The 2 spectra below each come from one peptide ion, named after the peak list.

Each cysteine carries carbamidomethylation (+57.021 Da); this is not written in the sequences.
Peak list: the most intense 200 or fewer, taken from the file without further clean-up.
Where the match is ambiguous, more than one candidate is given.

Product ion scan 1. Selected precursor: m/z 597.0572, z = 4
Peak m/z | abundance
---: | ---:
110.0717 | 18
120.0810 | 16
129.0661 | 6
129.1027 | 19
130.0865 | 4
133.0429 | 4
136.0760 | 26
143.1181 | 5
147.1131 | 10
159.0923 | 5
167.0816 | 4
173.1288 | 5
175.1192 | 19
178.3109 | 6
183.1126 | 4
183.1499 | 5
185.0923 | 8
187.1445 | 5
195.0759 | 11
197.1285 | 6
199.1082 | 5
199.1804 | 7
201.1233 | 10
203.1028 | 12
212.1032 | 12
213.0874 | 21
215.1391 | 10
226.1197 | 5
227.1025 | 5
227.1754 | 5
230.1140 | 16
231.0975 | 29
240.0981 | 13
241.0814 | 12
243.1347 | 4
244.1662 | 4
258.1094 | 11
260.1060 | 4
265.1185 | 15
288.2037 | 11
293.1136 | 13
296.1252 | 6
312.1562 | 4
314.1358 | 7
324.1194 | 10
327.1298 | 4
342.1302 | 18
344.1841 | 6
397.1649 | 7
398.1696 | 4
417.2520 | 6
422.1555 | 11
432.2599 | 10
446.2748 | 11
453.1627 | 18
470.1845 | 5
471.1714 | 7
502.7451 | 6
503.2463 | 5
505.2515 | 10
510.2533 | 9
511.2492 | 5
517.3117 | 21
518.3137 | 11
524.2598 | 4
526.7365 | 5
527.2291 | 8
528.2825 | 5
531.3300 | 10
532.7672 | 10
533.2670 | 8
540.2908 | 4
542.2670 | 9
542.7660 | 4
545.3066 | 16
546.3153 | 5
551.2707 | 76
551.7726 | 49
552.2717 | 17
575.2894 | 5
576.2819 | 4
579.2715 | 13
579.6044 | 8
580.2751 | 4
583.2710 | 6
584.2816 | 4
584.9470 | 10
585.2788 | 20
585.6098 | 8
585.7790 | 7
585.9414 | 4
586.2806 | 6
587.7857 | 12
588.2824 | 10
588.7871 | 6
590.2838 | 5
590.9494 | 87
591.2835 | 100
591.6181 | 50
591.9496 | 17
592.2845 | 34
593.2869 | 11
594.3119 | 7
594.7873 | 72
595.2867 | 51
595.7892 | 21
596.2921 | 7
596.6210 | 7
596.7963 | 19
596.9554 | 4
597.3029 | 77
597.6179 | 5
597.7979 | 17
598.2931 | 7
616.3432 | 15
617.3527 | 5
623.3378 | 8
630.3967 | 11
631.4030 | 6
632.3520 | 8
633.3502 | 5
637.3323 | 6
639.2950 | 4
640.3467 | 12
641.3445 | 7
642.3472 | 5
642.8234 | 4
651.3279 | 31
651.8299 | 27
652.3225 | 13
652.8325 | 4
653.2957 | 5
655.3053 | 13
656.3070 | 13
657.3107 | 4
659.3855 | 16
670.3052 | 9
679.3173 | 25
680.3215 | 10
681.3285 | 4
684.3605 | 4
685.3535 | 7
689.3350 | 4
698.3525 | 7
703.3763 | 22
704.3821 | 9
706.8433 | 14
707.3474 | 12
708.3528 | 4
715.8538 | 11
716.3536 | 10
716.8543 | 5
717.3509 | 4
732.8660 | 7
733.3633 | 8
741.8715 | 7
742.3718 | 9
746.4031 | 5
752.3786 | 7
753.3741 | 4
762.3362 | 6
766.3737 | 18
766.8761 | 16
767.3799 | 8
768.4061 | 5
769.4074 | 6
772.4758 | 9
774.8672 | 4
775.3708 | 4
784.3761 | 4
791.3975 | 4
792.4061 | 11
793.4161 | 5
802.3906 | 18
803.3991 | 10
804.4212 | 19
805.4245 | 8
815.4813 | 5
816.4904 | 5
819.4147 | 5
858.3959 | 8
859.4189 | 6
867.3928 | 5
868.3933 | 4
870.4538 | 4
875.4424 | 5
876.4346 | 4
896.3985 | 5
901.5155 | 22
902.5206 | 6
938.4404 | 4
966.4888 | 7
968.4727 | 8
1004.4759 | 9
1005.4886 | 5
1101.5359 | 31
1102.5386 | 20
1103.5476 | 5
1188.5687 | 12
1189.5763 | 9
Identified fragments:
ion	m/z
y(1) +R	175.1192
y(2) +L	288.2037
y(3) +E	417.2520
y(4) +Q	545.3066
y(5) +A	616.3432
y(6) +S	703.3763
y(7) +T	804.4212
b(2) +VC	260.1060
b(3) +H	397.1649
b(4) +L	510.2533
b(5) +L	623.3378
b(6) +E	752.3786
b(8) +GE	938.4404
b(12)++	698.3525
b(13)++ +S	741.8715
b(14)++ +V	791.3975
y(4)-NH3	528.2825
b(10)-H2O++	575.2894
b(13)-H2O++	732.8660
b(13)-NH3++	733.3633
b(16)-H2O++	876.4346
immonium H	110.0717
immonium C(cam)	133.0429
y(4) isotope	546.3153
y(6) isotope	704.3821
b(13)++ isotope	742.3718
y(7) isotope	805.4245
Ranking: {"VCHLLEGEKTIDSVTSAQELR": 0.99}
Monoisotopic mass: 2384.2006 Da | Intensity explained: 11% | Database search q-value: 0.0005 | Observed mass: 2384.200 Da
Another precursor seems to contribute: YEELQVTVGR (2+), giving b(2) 293.1136, b(3) 422.1555, y(4) 432.2599, y(5) 531.3300, y(6) 659.3855, y(7) 772.4758, y(8) 901.5155

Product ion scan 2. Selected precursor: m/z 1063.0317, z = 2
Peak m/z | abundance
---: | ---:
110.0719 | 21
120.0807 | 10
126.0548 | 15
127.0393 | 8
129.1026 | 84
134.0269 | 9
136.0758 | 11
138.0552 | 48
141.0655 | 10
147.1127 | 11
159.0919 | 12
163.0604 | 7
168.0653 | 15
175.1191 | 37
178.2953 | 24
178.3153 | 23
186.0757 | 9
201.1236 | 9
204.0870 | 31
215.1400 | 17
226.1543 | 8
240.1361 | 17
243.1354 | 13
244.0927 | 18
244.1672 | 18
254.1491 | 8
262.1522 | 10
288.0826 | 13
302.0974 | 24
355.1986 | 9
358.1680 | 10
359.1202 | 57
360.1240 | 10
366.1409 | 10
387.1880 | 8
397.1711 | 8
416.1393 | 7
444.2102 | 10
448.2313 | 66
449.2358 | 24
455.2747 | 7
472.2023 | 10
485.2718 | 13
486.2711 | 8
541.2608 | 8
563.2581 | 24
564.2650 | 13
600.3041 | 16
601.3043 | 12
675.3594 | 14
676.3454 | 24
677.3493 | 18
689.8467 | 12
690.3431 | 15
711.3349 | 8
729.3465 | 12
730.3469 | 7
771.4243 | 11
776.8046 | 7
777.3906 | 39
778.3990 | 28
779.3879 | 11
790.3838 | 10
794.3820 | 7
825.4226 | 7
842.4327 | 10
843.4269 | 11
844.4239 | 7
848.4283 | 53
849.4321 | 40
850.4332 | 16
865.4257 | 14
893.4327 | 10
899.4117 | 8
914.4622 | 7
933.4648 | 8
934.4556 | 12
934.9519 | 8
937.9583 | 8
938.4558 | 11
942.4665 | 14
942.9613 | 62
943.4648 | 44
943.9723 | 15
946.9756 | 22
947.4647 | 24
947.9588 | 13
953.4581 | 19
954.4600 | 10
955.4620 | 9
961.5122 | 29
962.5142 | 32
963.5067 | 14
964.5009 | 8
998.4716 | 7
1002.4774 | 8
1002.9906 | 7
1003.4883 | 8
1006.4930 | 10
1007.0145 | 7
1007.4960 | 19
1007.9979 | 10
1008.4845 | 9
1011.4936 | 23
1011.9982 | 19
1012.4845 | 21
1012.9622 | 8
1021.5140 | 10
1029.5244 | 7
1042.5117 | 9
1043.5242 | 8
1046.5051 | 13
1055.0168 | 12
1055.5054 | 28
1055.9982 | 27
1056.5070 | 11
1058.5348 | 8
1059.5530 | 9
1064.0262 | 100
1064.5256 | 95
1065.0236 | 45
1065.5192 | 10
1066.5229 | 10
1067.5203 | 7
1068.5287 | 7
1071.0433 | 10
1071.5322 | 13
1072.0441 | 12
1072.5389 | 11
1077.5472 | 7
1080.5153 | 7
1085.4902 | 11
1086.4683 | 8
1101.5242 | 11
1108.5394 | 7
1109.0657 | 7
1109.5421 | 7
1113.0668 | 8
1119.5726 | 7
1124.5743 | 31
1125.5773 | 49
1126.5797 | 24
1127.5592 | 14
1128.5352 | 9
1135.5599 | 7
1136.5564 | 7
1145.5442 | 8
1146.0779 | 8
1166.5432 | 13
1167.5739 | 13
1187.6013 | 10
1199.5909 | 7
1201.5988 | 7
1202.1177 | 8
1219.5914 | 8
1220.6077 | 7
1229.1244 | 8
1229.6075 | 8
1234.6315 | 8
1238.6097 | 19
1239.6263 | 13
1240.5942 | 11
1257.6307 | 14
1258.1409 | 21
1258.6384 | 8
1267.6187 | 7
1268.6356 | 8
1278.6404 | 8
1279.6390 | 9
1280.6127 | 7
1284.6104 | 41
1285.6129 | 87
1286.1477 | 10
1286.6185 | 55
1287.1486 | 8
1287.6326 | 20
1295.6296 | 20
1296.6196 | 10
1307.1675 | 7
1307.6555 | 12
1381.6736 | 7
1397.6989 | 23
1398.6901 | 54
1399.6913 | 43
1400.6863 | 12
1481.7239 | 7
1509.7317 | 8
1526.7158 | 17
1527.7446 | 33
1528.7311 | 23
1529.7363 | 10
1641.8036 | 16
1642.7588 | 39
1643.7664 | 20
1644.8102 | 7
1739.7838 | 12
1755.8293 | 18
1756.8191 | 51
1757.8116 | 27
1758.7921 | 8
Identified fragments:
ion	m/z
y(1) +R	175.1191
y(2) +S	262.1522
y(3) +W	448.2313
y(4) +D	563.2581
y(5) +I	676.3454
y(6) +T	777.3906
y(7) +A	848.4283
y(8) +L	961.5122
y(9) +Y	1124.5743
y(10) +C	1284.6104
y(11) +L	1397.6989
y(12) +E	1526.7158
y(16)++	1006.4930
b(2) +IE	243.1354
b(4) +KN	485.2718
y(11)-H2O++	690.3431
b(6)-NH3	711.3349
a(2)	215.1400
immonium Y	136.0758
immonium W	159.0919
y(3) isotope	449.2358
b(4) isotope	486.2711
y(4) isotope	564.2650
y(5) isotope	677.3493
y(6) isotope	778.3990
y(7) isotope	849.4321
y(7) 2nd isotope	850.4332
y(8) isotope	962.5142
Ranking: {"IEKNNELCYLATIDWSR": 0.90}
Monoisotopic mass: 2124.0310 Da | Intensity explained: 20% | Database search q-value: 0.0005 | Observed mass: 2124.049 Da

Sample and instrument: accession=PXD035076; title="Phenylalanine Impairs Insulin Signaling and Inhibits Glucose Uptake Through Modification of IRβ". The sample under study is from Homo sapiens. The study asks whether phenylalanine impairs insulin signalling by modifying the insulin receptor. FLAG-tagged insulin receptor was expressed in HepG2 cells grown without or with methyl-phenylalanine, immunoprecipitated and analysed by LC-MS/MS to detect phenylalanylation of lysine 1057/1079 of the receptor beta chain. The sample: strain: HepG2; material: cells; genotype: ectopic expression of FLAG-tagged insulin receptor; extract: anti-FLAG immunoprecipitation of insulin receptor, on-bead trypsin digest. Proteins were proteolysed with trypsin. The instrument was Orbitrap Fusion Lumos, and the fragmentation method was HCD.